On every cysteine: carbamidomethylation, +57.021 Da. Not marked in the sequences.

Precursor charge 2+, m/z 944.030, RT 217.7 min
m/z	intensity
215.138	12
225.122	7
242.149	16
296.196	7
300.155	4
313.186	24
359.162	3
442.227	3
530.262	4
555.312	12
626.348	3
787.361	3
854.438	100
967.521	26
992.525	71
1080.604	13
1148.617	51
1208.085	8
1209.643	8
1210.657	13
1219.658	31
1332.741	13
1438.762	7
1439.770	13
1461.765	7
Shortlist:
  GALALELAGVPYEETLIK 90%
Formula: C87H143N19O27
Monoisotopic mass: 1886.0401 Da
Share of listed intensity explained: 50%
Backbone bonds with an ion: 6 of 17
From protein: Glutathione S-transferase family protein (PP_1347, Q88N68)
Order not fixed by the main ion series: G1-L3, L5-E6, G9-V10, P11-K18
Peak assignments: TL internal = 215.138, b3 = 242.149, b4 = 313.186, b6 = 555.312, y8 = 992.525, y10 = 1148.617, y11 = 1219.658, y12 = 1332.741
Apparently also in the isolation window: ELGFTQEIIPNFYSVK [z=2] - b3 = 300.155, y7 = 854.438, y8 = 967.521, y9 = 1080.604, y10 = 1209.643, y12 = 1438.762

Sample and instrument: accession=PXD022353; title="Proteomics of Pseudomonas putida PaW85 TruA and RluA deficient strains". This sample is of Pseudomonas putida KT2440 origin. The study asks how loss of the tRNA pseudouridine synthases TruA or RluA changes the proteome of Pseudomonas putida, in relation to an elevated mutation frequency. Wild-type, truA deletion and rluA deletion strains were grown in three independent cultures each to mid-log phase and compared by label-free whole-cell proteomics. Sample conditions: strain: PaW85 (KT2440 isogenic); material: whole cells; genotype: rluA deletion; medium: M9 glucose + casamino acids; time: mid-log phase. Cleaved with trypsin. Data were collected on LTQ Orbitrap XL.